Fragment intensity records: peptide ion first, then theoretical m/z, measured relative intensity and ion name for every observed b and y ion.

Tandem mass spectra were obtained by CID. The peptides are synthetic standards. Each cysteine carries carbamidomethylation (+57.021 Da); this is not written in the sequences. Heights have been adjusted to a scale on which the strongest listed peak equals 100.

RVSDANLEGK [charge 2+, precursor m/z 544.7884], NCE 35
204.134 32 y2
256.177 1 b2
333.177 6 y3
343.209 2 b3
378.704 3 b7++
443.225 2 b8++
446.261 5 y4
458.236 64 b4
466.738 3 y9++
471.736 3 b9++
529.273 9 b5
560.304 1 y5
631.341 52 y6
643.316 15 b6
756.400 27 b7
833.400 2 y8
885.442 100 b8
932.468 3 y9
942.464 23 b9

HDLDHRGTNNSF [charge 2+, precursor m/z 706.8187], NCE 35
253.118 38 y2
366.177 7 b3
466.720 3 y8++
481.204 82 y4
523.742 13 b9++
580.763 7 b10++
618.263 20 b5
624.279 82 b11++
638.289 38 y11++
774.364 21 b6
795.374 15 y7
932.433 100 y8
1047.460 25 y9
1160.544 57 y10
1275.571 13 y11

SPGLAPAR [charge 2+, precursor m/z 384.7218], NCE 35
175.119 3 y1
185.092 19 b2
207.627 1 y4++
242.114 17 b3
292.679 4 y6++
341.206 50 y7++
343.209 43 y3
355.198 36 b4
414.246 100 y4
426.235 20 b5
527.330 16 y5
584.352 59 y6
681.404 3 y7

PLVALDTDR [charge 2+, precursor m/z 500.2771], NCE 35
175.119 5 y1
211.144 41 b2
310.213 27 b3
381.250 20 b4
391.194 14 y3
395.209 4 y7++
494.334 10 b5
506.221 19 y4
609.361 9 b6
619.305 35 y5
690.342 68 y6
789.410 100 y7
825.435 5 b8
902.494 7 y8

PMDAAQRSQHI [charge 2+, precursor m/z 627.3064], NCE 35
229.101 2 b2
269.161 12 y2
344.127 12 b3
415.165 4 b4
455.746 10 y8++
484.251 5 y4
486.202 3 b5
493.230 2 b9++
513.260 15 y9++
561.759 100 b10++
578.780 8 y10++
614.260 2 b6
640.353 8 y5
768.411 7 y6
770.361 8 b7
839.448 9 y7
857.393 5 b8
910.485 10 y8
985.452 27 b9
1025.512 8 y9

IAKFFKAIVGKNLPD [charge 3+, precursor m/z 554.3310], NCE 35
185.128 9 b2
231.098 31 y2
313.223 6 b3
344.182 2 y3
368.231 7 b6++
371.708 9 y7++
403.750 11 b7++
428.250 5 y8++
458.225 2 y4
460.292 39 b4
463.769 2 y9++
509.826 25 b9++
527.816 5 y10++
586.320 5 y5
601.351 11 y11++
602.384 7 b11++
607.360 15 b5
643.341 58 y6
659.406 12 b12++
674.885 26 y12++
715.948 100 b13++
735.455 25 b6
738.932 55 y13++
742.409 53 y7
774.451 28 y14++
806.492 13 b7
855.493 8 y8
919.576 6 b8
926.531 7 y9
1018.645 3 b9

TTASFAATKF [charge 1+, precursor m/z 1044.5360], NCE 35
361.172 7 b4
395.229 25 y3
466.266 75 y4
508.240 25 b5
537.303 75 y5
579.277 43 b6
650.314 50 b7
684.372 50 y6
751.362 86 b8
771.404 64 y7
842.441 61 y8
879.457 100 b9
943.488 7 y9

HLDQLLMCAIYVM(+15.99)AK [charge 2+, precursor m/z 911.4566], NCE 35
365.185 15 y3
366.177 20 b3
406.223 10 y7++
464.254 20 y4
486.238 5 y8++
494.236 15 b4
506.241 10 b8++
598.302 5 b10++
607.320 65 b5
608.300 30 y10++
627.317 50 y5
664.842 10 y11++
679.833 20 b11++
720.404 40 b6
728.872 20 y12++
729.368 15 b12++
740.401 35 y6
786.385 10 y13++
802.885 15 b13++
811.438 45 y7
838.404 30 b14++
851.444 55 b7
971.469 50 y8
1011.475 30 b8
1082.512 45 b9
1102.509 100 y9
1195.596 75 b10
1215.593 70 y10
1328.677 25 y11
1358.660 40 b11
1456.736 45 y12
1457.728 40 b12
1571.763 75 y13
1675.800 40 b14

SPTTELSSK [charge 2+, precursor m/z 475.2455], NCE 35
147.113 3 y1
185.092 48 b2
234.145 7 y2
286.140 5 b3
321.177 20 y3
332.679 7 y6++
383.203 32 y7++
387.187 4 b4
431.729 100 y8++
434.261 27 y4
516.230 8 b5
563.304 44 y5
629.314 8 b6
664.351 65 y6
716.346 3 b7
765.399 89 y7
803.378 3 b8
862.452 7 y8

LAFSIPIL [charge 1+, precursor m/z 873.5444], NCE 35
332.197 3 b3
342.239 39 y3
419.229 10 b4
455.323 5 y4
532.313 72 b5
542.355 26 y5
629.366 30 b6
689.423 5 y6
742.450 100 b7
760.460 24 y7

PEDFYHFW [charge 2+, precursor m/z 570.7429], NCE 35
205.097 36 y1
227.103 28 b2
342.130 28 b3
352.166 62 y2
395.164 54 b6++
400.182 4 y5++
457.695 26 y6++
468.698 69 b7++
489.198 58 b4
522.216 8 y7++
652.288 39 y4
789.320 81 b6
799.356 19 y5
914.383 100 y6
936.389 47 b7
1043.426 22 y7

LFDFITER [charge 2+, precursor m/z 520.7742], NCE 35
175.119 4 y1
261.160 28 b2
304.162 6 y2
376.187 23 b3
405.209 28 y3
464.232 3 y7++
636.339 11 b5
665.362 22 y5
737.387 3 b6
780.389 100 y6
866.429 2 b7
927.457 6 y7

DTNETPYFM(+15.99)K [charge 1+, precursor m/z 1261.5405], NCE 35
441.217 7 y3
561.215 5 b5
604.280 2 y4
701.333 100 y5
802.380 24 y6
821.331 6 b7
931.423 4 y7
968.400 21 b8
1045.466 8 y8
1115.435 9 b9
1146.514 40 y9

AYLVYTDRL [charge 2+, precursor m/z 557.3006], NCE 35
288.203 2 y2
334.174 1 y5++
348.192 56 b3
403.230 11 y3
440.250 12 y7++
447.260 41 b4
491.753 26 b8++
504.278 33 y4
521.782 2 y8++
610.324 15 b5
667.341 100 y5
711.371 5 b6
766.409 57 y6
879.493 32 y7
982.499 9 b8